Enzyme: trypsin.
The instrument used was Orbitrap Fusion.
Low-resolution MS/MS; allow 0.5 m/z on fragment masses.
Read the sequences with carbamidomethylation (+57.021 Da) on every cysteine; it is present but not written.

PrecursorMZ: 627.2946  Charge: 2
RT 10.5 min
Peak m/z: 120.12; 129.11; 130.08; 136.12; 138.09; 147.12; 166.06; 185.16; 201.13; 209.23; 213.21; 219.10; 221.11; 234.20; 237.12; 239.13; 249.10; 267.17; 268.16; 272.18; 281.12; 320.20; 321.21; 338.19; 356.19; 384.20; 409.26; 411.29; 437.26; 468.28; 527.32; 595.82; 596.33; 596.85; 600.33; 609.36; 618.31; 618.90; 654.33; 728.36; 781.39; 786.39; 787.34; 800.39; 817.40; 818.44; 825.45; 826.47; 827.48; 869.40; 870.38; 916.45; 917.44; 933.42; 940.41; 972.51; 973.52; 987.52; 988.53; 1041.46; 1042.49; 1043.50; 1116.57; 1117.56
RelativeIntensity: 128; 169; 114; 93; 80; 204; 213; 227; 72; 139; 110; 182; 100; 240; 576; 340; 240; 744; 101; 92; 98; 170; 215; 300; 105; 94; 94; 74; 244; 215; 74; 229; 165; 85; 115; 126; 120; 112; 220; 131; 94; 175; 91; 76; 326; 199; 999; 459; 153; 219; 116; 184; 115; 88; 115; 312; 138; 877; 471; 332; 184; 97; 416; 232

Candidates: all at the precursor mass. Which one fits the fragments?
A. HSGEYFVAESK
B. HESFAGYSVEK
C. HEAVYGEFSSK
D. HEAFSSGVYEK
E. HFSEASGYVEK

C; HEAVYGEFSSK. Count the b and y ions that match: 6 for A, 4 for B, 17 for C, 6 for D and 2 for E.

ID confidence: almost certain, 99%
Ions assigned:
* 147.12 = y1
* 234.20 = y2
* 321.21 = y3
* 468.28 = y4
* 654.33 = y6
* 817.40 = y7
* 916.45 = y8
* 987.52 = y9
* 1116.57 = y10
* 267.17 = b2
* 338.19 = b3
* 437.26 = b4
* 600.33 = b5
* 786.39 = b7
* 933.42 = b8
* 129.11 = y1-H2O
* 800.39 = y7-NH3
* 249.10 = b2-H2O
* 320.20 = b3-H2O
* 239.13 = a2
* 409.26 = a4 or y7^2+
* 618.31 = precursor-H2O^2+
* 120.12 = imm F
* 136.12 = imm Y
* 787.34 = b7 M+1
* 818.44 = y7 M+1
* 917.44 = y8 M+1
* 988.53 = y9 M+1
* 1117.56 = y10 M+1